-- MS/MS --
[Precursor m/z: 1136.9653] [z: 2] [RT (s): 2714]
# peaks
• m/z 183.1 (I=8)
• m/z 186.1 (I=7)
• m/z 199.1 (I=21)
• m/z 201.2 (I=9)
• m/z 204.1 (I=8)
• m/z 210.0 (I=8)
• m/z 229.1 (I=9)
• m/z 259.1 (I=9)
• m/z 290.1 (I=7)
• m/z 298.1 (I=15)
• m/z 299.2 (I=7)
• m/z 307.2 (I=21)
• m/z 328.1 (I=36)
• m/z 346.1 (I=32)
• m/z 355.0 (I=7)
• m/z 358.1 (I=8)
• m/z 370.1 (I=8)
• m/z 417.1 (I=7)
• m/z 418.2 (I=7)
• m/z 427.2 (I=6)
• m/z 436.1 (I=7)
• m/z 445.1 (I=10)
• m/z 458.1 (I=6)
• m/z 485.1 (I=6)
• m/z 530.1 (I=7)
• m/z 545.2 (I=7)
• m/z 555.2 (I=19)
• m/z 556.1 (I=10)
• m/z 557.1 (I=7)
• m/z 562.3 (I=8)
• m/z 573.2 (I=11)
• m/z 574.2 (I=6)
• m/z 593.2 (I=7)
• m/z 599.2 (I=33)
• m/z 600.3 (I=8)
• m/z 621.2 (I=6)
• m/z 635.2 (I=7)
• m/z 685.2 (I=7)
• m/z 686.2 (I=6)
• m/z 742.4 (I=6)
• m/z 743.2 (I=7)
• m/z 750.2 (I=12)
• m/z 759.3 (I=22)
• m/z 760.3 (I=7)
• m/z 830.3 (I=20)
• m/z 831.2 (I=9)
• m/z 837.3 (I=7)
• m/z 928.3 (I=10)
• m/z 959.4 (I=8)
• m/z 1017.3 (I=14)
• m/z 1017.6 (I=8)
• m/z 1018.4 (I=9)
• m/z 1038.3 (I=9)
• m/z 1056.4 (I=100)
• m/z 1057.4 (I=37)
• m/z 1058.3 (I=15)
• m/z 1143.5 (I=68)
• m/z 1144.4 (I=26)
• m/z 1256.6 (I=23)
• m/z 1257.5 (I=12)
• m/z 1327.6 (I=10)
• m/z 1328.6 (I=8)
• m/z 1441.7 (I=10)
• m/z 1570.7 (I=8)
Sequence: DTEVEEENALSPEAC[Carbamidomethyl]YEC[Carbamidomethyl]K
Match probability: 99%
Theoretical neutral mass: 2271.9148 Da
Error: +0.6 ppm
Observed mass: 2271.916 Da
Cleavage: one end was not made by the enzyme
Residues whose order the peaks leave open: D1-E3, C18-K19
Identified fragments: 199.1 is b2-H2O | 290.1 is y2-NH3 | 307.2 is y2 | 328.1 is b3-H2O | 346.1 is b3 | 417.1 is a4 | 427.2 is b4-H2O | 436.1 is y3 | 445.1 is b4 | 599.2 is y4 | 600.3 is y4 isotope | 685.2 is b6-H2O | 742.4 is y5-NH3 | 759.3 is y5 | 760.3 is y5 isotope | 830.3 is y6 | 831.2 is y6 isotope | 928.3 is b8-H2O | 959.4 is y7 | 1017.3 is b9 | 1038.3 is y8-H2O | 1056.4 is y8 | 1057.4 is y8 isotope | 1143.5 is y9 | 1144.4 is y9 isotope | 1256.6 is y10 | 1257.5 is y10 isotope | 1327.6 is y11 | 1328.6 is y11 isotope | 1441.7 is y12 | 1570.7 is y13

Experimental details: Proteolytic enzyme: trypsin. The peptide ions were fragmented by HCD. MS2 resolution: low (0.5 m/z tolerance).